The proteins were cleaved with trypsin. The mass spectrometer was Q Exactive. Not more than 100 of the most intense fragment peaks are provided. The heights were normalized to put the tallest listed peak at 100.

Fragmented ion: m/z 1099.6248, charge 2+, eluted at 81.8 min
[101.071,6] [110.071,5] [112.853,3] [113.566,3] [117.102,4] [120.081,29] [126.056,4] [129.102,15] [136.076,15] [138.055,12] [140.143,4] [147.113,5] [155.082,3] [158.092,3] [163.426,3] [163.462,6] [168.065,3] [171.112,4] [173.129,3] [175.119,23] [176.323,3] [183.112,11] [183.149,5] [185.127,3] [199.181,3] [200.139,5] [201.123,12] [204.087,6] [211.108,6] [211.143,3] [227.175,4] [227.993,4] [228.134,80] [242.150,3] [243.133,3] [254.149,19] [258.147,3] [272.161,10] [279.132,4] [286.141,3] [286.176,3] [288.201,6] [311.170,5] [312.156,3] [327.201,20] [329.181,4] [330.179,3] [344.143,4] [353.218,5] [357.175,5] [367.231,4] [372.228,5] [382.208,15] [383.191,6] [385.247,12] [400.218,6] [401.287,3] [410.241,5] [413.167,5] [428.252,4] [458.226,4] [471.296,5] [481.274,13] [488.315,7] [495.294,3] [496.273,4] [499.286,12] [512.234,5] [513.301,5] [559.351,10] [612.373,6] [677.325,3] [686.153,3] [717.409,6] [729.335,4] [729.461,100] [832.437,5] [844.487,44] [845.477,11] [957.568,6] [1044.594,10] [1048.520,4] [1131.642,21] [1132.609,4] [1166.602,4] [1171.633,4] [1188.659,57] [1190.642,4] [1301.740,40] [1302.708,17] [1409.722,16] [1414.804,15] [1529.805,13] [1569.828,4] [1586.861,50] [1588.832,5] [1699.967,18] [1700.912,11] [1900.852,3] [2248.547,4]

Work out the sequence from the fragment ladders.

The precursor, m/z 1099.6248 with charge state 2+, has neutral mass 2197.235 Da.

We read the y series from the C-terminus, starting from water plus a proton (19.018):
y1 175.119: +156.101 = R
y2 288.201: +113.082 = L/I
y3 401.287: +113.086 = L/I
y4 488.315: +87.028 = S
y5 559.351: +71.036 = A
y7 729.461: +170.110 = possibly A + V, or G + L/I
y8 844.487: +115.026 = a mass that would fit D
y9 957.568: +113.081 = L/I
y10 1044.594: +87.026 = S
y11 1131.642: +87.048 = S
y12 1188.659: +57.017 = G
y13 1301.740: +113.081 = L/I
y(n) 1586.861: +285.121 = a gap of unknown composition
From the last y ion to the intact peptide (MH+): 611.38 = a gap of unknown composition

b ions: N-terminus first, starting mass one proton (1.007):
b2 228.134: +227.127 = possibly A + R, or L/I + N, or Q + V
b3 327.201: +99.067 = V
b4 428.252: +101.051 = T
b5 499.286: +71.034 = A
b6 612.373: +113.087 = L/I

What the steps support is <gap 227.127>VTAL<gap 285.121>LGSSL<gap 115.026><gap 170.110>ASLLR; they leave the rest open. Mass does not tell L from I, so L stands for either.

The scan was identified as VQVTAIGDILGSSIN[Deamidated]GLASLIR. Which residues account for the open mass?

VQ accounts for the 227.127 gap (calc. 227.127).
GDI accounts for the 285.121 gap (calc. 285.132).
N[Deamidated] accounts for the 115.026 gap (calc. 115.027).
GL accounts for the 170.110 gap (calc. 170.106).
The whole peptide comes to 2197.232 Da, against 2197.235 measured.

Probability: 99%
Fragment annotation: y1 at 175.119 | y2 at 288.201 | y3 at 401.287 | y4 at 488.315 | y5 at 559.351 | y7 at 729.461 | y8 at 844.487 | y9 at 957.568 | y10 at 1044.594 | y11 at 1131.642 | y12 at 1188.659 | y13 at 1301.740 | y14 at 1414.804 | y16 at 1586.861 | y17 at 1699.967 | b2 at 228.134 | b3 at 327.201 | b4 at 428.252 | b5 at 499.286 | b6 at 612.373 | y1-NH3 at 158.092 | y4-NH3 at 471.296 | y12-NH3 at 1171.633 | y16-NH3 at 1569.828 | b2-NH3 at 211.108 | b4-H2O at 410.241 | b5-H2O at 481.274 | a2 at 200.139 | internal-IG at 171.112 | internal-VT-CO at 173.129 | internal-VT-H2O at 183.112 | internal-AI at 185.127 | internal-IL-CO at 199.181 | internal-VT at 201.123 | internal-IL at 227.175 | internal-AIG at 242.150 | internal-VTA-H2O at 254.149 | internal-LGS at 258.147 | internal-VTA at 272.161 | internal-IGD at 286.141 | internal-TAI at 286.176 | internal-QVT-H2O at 311.170 | internal-QVT at 329.181 | internal-AIGD at 357.175 | internal-VTAI at 385.247 | internal-QVTA at 400.218 | imm Q at 101.071